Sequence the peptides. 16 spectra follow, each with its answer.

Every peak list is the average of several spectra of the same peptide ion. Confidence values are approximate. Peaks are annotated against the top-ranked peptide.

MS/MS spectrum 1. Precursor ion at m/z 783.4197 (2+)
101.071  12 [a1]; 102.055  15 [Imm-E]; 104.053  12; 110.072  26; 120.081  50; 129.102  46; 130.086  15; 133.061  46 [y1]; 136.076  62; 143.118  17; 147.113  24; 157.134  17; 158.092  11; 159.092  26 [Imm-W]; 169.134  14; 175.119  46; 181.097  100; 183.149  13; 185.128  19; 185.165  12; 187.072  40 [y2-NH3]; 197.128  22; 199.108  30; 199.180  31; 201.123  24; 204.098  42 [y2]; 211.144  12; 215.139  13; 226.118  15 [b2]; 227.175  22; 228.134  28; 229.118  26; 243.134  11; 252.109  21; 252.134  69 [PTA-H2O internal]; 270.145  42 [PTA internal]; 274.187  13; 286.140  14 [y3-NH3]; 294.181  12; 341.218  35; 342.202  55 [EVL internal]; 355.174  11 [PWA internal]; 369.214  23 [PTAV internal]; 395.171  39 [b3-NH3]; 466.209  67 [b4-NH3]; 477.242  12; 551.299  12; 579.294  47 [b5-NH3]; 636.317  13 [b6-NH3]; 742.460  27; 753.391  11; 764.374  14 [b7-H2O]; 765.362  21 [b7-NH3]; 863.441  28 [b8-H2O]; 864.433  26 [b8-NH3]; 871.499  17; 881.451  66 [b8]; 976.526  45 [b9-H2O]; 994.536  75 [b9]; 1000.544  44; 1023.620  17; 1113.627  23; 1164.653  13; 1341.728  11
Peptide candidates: {"QPWAIGEVLPTAVAN": "fairly high"}
Bonds covered: 5 of 14
Organism: Escherichia coli

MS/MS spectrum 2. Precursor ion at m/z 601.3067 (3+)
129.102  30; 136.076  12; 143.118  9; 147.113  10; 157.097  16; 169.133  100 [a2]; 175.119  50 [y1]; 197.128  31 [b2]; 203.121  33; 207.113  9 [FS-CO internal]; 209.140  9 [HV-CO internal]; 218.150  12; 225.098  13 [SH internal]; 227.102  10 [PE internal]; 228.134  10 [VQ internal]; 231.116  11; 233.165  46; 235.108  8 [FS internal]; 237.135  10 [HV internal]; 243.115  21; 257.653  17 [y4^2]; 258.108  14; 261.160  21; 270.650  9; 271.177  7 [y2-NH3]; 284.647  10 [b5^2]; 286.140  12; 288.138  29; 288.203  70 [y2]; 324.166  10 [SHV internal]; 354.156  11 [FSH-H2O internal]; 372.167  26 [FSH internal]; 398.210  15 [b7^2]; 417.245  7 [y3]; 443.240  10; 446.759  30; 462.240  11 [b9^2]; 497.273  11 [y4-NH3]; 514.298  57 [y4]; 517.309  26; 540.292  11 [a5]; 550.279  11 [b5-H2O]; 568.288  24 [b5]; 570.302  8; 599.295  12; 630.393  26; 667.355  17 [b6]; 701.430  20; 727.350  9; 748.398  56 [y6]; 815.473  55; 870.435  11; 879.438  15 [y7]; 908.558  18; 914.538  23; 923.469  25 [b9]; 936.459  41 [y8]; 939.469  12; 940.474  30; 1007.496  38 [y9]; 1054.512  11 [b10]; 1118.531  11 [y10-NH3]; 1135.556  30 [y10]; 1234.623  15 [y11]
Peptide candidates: {"PVFSHVQAGMFSPELR": "high"}
Bonds covered: 11 of 15

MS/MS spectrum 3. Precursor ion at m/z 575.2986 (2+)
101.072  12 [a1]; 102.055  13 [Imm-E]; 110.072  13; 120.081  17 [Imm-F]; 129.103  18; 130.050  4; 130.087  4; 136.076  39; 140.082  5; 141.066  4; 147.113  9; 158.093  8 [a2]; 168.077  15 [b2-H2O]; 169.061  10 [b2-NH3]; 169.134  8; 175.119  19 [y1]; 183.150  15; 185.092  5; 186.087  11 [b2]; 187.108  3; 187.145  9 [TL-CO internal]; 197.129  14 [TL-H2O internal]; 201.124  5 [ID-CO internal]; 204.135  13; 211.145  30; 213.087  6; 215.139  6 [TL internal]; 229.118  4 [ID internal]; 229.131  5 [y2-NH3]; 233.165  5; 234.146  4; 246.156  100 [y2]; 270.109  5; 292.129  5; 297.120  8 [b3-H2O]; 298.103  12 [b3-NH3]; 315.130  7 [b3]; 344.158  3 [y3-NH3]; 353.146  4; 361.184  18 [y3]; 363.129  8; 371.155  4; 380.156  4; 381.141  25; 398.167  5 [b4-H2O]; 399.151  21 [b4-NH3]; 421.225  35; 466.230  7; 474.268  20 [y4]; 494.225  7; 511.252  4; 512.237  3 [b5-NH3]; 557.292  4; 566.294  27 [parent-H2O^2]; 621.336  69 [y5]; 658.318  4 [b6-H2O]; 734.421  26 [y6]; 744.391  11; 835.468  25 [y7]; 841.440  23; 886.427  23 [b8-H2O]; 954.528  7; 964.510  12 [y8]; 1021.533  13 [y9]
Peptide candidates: {"QGETLFIDAR": "high"}
Bonds covered: 9 of 9

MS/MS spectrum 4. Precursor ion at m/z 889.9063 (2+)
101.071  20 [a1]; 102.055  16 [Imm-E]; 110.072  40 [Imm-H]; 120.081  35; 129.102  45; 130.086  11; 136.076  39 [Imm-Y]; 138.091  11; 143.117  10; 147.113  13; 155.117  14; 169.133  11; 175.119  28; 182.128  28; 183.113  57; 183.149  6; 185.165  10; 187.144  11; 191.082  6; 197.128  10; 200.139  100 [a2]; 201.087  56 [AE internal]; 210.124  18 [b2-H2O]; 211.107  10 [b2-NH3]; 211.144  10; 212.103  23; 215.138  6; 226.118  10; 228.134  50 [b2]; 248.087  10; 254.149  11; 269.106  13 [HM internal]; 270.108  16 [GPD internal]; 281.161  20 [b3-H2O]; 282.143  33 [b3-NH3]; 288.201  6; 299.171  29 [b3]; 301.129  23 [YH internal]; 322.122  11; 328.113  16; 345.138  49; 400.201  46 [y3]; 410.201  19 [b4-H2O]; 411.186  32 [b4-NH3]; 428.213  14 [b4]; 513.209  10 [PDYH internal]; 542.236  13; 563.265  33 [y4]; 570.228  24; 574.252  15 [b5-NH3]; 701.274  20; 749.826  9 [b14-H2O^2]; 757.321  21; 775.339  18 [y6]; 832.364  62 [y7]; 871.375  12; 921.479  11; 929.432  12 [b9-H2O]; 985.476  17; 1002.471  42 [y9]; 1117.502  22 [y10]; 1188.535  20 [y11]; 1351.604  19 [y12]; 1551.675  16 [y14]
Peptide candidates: {"QVAEYADGIGPDYHML": "high"}
Bonds covered: 10 of 15
Organism: Escherichia coli

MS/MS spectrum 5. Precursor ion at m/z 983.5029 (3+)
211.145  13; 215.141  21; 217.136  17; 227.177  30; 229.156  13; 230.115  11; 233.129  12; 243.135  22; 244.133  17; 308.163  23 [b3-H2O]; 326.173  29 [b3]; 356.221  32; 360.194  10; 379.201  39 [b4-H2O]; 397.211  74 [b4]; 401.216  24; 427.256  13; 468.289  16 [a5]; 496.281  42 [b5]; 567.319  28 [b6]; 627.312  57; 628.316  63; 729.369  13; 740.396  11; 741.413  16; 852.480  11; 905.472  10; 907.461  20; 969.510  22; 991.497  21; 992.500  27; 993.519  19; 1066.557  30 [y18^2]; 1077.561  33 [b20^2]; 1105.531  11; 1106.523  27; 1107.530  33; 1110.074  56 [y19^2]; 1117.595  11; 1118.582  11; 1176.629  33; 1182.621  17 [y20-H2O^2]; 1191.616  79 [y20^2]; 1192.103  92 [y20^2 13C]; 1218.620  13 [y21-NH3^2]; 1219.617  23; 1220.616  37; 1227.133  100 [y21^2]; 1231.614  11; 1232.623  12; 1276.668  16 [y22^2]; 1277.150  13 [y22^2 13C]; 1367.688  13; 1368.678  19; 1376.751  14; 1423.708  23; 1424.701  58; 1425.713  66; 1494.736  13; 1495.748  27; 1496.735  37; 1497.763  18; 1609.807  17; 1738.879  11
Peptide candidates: {"Q[Gln->pyro-Glu]LTAVAYSYGTQIAALYAERFPYNVR": "fairly high"}
Bonds covered: 7 of 25

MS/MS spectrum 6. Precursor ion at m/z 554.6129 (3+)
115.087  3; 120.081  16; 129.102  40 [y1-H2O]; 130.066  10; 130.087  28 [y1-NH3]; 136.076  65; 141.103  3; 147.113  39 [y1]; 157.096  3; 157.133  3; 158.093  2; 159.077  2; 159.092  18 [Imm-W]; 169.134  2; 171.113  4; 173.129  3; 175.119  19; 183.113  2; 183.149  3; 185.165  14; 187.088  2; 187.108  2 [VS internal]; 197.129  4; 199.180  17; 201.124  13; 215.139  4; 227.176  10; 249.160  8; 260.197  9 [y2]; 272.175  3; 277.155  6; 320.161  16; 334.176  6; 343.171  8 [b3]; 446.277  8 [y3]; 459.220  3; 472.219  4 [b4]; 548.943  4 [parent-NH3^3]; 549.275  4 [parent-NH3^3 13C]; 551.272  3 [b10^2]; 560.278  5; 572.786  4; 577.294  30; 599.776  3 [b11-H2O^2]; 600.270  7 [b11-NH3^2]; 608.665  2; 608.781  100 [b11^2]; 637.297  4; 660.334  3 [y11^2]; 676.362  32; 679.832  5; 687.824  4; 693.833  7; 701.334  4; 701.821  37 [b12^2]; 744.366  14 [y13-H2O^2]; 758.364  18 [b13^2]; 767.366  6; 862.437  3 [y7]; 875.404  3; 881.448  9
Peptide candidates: {"RADEATRDVSDWLK": "high"}
Bonds covered: 7 of 13

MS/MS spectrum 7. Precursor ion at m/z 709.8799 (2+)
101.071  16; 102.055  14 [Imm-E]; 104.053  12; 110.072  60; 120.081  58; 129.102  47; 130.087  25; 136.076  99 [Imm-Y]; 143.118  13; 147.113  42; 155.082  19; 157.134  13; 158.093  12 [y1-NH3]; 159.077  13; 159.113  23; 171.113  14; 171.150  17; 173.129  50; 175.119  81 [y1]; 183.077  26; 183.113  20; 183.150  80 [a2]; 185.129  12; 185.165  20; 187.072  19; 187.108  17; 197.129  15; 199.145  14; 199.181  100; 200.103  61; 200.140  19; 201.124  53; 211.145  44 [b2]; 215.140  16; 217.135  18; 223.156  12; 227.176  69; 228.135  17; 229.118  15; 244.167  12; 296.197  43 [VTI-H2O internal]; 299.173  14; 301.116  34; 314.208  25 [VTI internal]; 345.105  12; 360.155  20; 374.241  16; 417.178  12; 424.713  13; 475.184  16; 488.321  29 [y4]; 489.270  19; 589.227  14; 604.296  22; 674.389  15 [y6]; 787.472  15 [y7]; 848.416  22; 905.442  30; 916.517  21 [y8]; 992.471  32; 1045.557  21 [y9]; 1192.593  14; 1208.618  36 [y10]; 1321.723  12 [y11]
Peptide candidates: {"PLYEEIADVTIR": "high"}
Bonds covered: 8 of 11
Organism: Escherichia coli

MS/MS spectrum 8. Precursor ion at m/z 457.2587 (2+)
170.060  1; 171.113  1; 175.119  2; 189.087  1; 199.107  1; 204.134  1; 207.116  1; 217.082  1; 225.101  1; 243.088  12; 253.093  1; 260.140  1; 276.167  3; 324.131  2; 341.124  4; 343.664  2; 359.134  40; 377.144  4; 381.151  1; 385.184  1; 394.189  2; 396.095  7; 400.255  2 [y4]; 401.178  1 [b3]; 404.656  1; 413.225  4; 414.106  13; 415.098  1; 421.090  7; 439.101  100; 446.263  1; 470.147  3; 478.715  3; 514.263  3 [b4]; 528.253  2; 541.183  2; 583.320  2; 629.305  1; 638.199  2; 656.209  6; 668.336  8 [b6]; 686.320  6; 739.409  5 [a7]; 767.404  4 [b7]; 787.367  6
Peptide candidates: {"RDELPGVK": "fairly high"}
Bonds covered: 4 of 7
Organism: Escherichia coli

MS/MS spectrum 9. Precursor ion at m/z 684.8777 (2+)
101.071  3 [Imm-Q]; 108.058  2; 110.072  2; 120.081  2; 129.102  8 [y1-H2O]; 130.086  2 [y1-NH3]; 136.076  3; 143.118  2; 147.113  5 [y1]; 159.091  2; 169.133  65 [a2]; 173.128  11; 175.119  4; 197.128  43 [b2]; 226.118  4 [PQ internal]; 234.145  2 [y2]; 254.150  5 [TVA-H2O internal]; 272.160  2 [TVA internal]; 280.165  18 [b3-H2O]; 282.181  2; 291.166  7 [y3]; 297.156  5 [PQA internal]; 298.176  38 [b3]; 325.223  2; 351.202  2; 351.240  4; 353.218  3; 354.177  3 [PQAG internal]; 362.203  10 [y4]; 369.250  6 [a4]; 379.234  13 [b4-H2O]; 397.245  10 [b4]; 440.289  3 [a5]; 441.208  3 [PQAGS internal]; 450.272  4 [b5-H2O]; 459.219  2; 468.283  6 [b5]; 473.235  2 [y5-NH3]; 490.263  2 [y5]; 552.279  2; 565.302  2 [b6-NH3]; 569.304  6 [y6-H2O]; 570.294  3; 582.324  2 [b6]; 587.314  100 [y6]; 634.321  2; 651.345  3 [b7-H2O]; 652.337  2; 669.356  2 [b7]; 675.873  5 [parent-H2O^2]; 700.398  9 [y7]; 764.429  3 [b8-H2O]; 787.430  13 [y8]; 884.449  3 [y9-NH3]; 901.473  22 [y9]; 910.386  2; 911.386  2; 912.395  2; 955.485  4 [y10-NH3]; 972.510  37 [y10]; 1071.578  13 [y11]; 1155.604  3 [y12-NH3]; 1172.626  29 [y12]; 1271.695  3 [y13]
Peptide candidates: {"PVTVANSIPQAGSK": "high"}
Bonds covered: 13 of 13
Organism: Escherichia coli

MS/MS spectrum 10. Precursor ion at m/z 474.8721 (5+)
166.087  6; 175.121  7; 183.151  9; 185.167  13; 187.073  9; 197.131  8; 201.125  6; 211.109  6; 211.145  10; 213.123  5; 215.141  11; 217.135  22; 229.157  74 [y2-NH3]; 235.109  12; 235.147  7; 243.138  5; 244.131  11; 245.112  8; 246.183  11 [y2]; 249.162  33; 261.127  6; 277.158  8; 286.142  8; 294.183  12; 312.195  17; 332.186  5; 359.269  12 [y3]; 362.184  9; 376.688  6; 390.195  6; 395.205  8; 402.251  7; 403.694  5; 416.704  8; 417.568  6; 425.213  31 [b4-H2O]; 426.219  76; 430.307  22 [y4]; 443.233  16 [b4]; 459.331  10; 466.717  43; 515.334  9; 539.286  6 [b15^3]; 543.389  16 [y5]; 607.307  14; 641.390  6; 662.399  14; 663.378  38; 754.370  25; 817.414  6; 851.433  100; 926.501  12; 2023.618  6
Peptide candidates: {"QAKDIMDAGKLVTDELVIALVK": "fairly high"}
Bonds covered: 6 of 21
Organism: Escherichia coli

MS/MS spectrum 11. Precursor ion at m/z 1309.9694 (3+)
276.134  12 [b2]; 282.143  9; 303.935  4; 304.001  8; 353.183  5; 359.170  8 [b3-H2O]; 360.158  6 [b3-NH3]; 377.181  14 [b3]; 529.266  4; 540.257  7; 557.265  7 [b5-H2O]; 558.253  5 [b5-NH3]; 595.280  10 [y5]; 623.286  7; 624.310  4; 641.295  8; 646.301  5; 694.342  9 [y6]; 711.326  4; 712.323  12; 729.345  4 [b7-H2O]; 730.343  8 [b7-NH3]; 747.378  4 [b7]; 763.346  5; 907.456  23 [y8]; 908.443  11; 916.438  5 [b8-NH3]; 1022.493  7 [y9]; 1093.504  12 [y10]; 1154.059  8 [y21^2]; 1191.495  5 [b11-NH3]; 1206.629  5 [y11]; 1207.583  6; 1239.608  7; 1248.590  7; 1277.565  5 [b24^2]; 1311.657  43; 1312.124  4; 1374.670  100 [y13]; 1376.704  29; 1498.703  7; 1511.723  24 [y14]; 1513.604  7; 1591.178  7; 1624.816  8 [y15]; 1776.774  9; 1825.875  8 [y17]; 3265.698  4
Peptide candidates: {"QFTPTTAWSTSVGSGIGNFYSNLHPALADNVVYAADR": "fairly high"}
Bonds covered: 14 of 36
Organism: Escherichia coli

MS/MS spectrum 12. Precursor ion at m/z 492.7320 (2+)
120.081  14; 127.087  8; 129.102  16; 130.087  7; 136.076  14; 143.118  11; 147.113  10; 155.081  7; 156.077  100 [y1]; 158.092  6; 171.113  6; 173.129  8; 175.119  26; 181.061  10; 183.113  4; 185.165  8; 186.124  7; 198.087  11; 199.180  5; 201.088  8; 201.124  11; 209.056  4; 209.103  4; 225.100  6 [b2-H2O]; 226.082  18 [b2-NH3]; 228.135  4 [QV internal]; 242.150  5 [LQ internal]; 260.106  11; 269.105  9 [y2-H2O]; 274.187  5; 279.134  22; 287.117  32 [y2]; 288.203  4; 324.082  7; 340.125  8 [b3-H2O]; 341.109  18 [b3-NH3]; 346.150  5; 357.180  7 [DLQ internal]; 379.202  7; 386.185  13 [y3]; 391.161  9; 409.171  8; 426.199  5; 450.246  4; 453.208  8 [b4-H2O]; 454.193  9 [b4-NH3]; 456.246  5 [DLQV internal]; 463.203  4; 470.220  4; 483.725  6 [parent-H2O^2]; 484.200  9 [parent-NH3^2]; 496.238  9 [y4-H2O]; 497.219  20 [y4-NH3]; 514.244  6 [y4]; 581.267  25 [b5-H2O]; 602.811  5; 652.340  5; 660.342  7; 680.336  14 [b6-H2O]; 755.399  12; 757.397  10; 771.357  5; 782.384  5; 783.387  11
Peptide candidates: {"QNDLQVMH": "high"}
Bonds covered: 4 of 7

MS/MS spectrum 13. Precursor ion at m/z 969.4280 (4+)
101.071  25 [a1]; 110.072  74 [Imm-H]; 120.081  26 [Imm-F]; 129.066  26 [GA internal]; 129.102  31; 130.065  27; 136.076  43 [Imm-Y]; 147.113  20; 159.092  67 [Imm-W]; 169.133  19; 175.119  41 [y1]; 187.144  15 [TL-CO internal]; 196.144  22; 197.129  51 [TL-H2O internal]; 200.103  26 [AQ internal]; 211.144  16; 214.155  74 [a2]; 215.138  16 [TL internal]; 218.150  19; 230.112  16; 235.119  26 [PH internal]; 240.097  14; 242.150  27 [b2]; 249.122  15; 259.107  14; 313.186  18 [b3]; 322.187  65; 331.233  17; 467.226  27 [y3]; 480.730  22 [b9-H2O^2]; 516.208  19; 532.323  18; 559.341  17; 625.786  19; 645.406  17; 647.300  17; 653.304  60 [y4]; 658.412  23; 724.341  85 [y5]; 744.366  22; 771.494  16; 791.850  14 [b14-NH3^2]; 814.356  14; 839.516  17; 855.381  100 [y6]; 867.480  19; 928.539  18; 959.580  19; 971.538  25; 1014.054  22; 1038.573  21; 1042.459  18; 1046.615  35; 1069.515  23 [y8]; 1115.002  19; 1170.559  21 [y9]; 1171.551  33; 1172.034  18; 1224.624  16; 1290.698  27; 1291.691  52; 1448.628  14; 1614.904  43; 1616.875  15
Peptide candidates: {"QIAQSSEPHFVMEDWHNFGADYDTTLMAWYER": "fairly high"}
Bonds covered: 9 of 31
Organism: Escherichia coli

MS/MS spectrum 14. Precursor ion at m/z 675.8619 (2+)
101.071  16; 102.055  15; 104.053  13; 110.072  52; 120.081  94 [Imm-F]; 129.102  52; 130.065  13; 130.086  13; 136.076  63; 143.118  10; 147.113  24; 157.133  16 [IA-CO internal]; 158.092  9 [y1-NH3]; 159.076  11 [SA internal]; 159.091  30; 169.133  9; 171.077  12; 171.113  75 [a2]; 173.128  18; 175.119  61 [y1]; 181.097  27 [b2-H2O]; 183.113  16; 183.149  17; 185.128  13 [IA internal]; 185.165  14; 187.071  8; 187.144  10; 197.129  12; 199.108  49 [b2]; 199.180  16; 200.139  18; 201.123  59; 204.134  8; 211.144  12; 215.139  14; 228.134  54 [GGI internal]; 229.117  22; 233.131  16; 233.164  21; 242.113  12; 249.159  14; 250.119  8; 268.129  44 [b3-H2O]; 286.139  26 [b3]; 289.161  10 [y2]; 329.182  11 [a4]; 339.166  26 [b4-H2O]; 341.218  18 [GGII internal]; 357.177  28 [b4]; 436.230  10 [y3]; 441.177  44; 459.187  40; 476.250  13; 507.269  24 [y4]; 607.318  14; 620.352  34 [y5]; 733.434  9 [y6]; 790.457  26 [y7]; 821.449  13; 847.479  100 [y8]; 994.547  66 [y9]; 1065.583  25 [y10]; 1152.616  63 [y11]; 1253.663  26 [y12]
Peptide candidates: {"PTSAFGGIIAFNR": "high"}
Bonds covered: 12 of 12
Organism: Escherichia coli

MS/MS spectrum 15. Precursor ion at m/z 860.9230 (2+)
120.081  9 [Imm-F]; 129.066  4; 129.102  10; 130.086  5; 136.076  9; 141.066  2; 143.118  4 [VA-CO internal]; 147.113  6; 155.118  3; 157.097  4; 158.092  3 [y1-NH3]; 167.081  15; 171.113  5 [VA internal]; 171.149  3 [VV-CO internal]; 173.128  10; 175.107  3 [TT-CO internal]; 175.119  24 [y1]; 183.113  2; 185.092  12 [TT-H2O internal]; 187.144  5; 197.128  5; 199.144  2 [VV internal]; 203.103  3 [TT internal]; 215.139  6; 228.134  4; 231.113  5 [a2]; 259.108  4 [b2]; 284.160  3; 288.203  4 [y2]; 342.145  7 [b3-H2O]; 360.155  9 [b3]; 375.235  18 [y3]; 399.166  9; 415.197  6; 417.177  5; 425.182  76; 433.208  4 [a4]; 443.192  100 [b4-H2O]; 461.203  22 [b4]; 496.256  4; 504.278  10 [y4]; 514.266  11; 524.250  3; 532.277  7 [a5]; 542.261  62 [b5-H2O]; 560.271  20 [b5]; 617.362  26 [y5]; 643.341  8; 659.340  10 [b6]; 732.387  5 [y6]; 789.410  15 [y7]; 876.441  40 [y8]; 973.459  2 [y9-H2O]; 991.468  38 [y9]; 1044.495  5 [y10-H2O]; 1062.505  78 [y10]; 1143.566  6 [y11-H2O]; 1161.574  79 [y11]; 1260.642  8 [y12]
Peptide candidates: {"Q[Gln->pyro-Glu]FTTVVADSGDIESIR": "high"}
Bonds covered: 14 of 15
Organism: Escherichia coli

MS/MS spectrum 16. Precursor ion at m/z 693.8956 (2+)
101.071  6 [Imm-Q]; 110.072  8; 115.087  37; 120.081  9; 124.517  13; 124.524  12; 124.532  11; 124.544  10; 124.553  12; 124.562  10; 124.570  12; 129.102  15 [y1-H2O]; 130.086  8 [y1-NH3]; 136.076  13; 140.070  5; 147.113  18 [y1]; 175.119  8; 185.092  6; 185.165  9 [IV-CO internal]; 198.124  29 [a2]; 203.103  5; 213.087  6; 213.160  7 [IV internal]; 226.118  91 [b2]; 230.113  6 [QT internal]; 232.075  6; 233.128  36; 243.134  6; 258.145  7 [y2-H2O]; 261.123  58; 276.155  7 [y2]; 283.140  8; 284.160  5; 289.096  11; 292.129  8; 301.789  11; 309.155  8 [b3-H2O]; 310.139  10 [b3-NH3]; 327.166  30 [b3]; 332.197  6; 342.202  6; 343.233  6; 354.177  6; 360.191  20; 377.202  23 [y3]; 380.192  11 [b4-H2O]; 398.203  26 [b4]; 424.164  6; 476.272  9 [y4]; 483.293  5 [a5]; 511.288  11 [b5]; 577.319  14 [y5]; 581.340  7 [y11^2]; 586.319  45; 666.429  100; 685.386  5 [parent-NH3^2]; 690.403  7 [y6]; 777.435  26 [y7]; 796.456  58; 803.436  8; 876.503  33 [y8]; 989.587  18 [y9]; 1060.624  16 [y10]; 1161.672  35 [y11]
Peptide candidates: {"PQTAIVSLTVTEK": "high"}
Bonds covered: 11 of 12
Organism: Escherichia coli

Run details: Source organism: Escherichia coli. Precursors were fragmented using HCD.